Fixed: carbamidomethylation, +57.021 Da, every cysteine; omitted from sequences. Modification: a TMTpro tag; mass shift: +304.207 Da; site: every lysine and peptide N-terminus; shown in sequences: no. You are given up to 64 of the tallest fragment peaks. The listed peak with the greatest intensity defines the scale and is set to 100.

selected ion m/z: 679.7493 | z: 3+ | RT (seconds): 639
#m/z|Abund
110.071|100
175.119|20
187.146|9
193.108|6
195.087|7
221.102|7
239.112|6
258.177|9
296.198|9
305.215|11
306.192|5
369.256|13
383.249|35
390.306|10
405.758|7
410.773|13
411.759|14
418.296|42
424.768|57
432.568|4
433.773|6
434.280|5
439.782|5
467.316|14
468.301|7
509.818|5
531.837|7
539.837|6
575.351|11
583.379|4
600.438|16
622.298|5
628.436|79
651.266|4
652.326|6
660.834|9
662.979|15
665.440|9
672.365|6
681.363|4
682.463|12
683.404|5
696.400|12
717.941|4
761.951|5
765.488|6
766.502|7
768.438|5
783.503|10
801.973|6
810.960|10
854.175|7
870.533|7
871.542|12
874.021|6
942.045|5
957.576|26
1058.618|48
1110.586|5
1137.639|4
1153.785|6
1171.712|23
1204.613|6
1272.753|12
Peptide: LPLHTLTSSTPVVLVR
Estimated probability: 0.99
Close rivals: -
Calculated mass: 2036.2319 Da
Precursor mass error: -2.8 ppm
Intensity explained: 69%
Bonds covered: 11 of 15
Organism: Homo sapiens
Residues whose order the peaks leave open: P11-V15
Ion assignments:
H immonium	110.071
y1	175.119
int. HT-H2O	221.102
int. HT	239.112
int. PVV	296.198
whole tag	305.215
b4²⁺	383.249
a1	390.306
b1	418.296
b5-H2O²⁺	424.768
b5²⁺	433.773
b7-H2O²⁺	531.837
b8-H2O²⁺	575.351
a3	600.438
b3	628.436
y6-NH3	665.440
y6	682.463
y13-H2O²⁺	696.400
y14²⁺	761.951
b4	765.488
y7	783.503
y15-NH3²⁺	801.973
y8	870.533
y9	957.576
y10	1058.618
y11	1171.712
y12	1272.753

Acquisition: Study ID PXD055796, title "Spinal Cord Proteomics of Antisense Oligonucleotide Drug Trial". The sample originates from Homo sapiens. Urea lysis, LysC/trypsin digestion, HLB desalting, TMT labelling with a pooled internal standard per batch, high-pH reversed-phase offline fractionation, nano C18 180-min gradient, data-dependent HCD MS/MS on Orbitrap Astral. The protease used was trypsin. Instrument: Orbitrap Astral; fragmentation: HCD.